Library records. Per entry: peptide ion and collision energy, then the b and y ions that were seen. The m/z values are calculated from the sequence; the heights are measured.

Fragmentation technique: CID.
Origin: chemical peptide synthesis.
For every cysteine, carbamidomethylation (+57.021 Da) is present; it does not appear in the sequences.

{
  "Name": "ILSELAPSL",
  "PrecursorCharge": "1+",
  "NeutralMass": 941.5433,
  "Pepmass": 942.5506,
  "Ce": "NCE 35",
  "ions": [[314.207, 2, "b(3)"], [316.187, 6, "y(3)"], [387.224, 10, "y(4)"], [443.250, 4, "b(4)"], [500.308, 2, "y(5)"], [556.334, 5, "b(5)"], [627.371, 100, "b(6)"], [629.350, 2, "y(6)"], [716.383, 5, "y(7)"], [724.424, 3, "b(7)"], [811.456, 16, "b(8)"], [829.467, 4, "y(8)"]]
}

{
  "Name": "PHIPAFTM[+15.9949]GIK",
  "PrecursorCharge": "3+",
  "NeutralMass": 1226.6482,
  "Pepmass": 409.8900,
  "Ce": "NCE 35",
  "ions": [[147.113, 10, "y(1)"], [174.605, 20, "b(3)++"], [223.132, 20, "b(4)++"], [235.119, 70, "b(2)"], [258.650, 30, "b(5)++"], [283.154, 40, "y(5)++"], [317.218, 20, "y(3)"], [332.184, 70, "b(6)++"], [348.203, 30, "b(3)"], [356.689, 80, "y(6)++"], [382.708, 30, "b(7)++"], [392.207, 100, "y(7)++"], [456.226, 20, "b(8)++"], [464.254, 20, "y(4)"], [484.737, 20, "b(9)++"], [516.293, 60, "b(5)"], [541.279, 30, "b(10)++"], [565.301, 70, "y(5)"], [565.805, 20, "y(10)++"], [663.361, 20, "b(6)"], [712.370, 20, "y(6)"]]
}

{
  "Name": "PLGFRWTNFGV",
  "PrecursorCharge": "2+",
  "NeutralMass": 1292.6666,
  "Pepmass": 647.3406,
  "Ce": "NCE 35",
  "ions": [[211.144, 7, "b(2)"], [268.166, 7, "b(3)"], [322.176, 15, "y(3)"], [415.234, 7, "b(4)"], [429.735, 8, "b(7)++"], [436.219, 8, "y(4)"], [486.756, 29, "b(8)++"], [537.267, 14, "y(5)"], [542.272, 19, "y(9)++"], [560.290, 81, "b(9)++"], [571.335, 59, "b(5)"], [588.801, 64, "b(10)++"], [598.814, 20, "y(10)++"], [723.346, 10, "y(6)"], [757.414, 19, "b(6)"], [858.462, 37, "b(7)"], [879.447, 19, "y(7)"], [972.505, 59, "b(8)"], [1026.516, 10, "y(8)"], [1083.537, 100, "y(9)"], [1119.573, 14, "b(9)"], [1176.595, 5, "b(10)"], [1196.621, 10, "y(10)"]]
}